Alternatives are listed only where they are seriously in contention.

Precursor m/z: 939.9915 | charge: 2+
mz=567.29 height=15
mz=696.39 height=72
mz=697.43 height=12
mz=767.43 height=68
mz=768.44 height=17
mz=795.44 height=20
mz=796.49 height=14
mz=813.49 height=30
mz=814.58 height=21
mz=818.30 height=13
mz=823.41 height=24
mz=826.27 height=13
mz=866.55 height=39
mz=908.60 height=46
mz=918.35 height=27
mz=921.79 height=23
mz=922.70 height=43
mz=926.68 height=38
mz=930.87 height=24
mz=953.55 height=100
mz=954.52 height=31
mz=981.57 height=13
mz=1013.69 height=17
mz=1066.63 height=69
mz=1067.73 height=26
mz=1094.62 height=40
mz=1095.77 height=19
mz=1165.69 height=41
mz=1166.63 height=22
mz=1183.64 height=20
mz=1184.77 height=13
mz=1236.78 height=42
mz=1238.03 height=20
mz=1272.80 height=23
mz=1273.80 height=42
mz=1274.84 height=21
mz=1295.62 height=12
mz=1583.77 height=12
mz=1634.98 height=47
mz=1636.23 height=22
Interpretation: TIEDAIAVLSVAEEAADR(+6)
Confidence: confident
Mass error: +0.4 ppm
Intensity explained: 69%
Bonds covered: 9 of 17
Species: Homo sapiens
Stretches of unproven order: T1-I6, E14-A16, D17-R18
Peaks accounted for:
567.29,y(5)
696.39,y(6)
697.43,y(6) isotope
767.43,y(7)
768.44,y(7) isotope
795.44,b(8)-H2O
813.49,b(8)
866.55,y(8)
908.60,b(9)-H2O
926.68,b(9)
930.87,precursor-H2O++
953.55,y(9)
954.52,y(9) isotope
1013.69,b(10)
1066.63,y(10)
1067.73,y(10) isotope
1094.62,b(11)-H2O
1095.77,b(11)-H2O isotope
1165.69,y(11)
1166.63,y(11) isotope
1183.64,b(12)
1184.77,b(12) isotope
1236.78,y(12)
1583.77,b(16)

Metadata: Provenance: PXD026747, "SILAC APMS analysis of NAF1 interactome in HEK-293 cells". Sample species: Homo sapiens. SILAC (light/medium/heavy) GFP-Trap IP, SDS-PAGE, ten gel slices, in-gel trypsin digestion, nanoLC on LTQ Orbitrap Elite, CID in ion trap. Conditions of this sample: strain: Flp-In T-REx 293; material: cells; time: 3 h induction. The peptides result from digestion with trypsin. Which instrument? LTQ Orbitrap Elite. Fragment masses are of low resolution, good to about 0.5 m/z.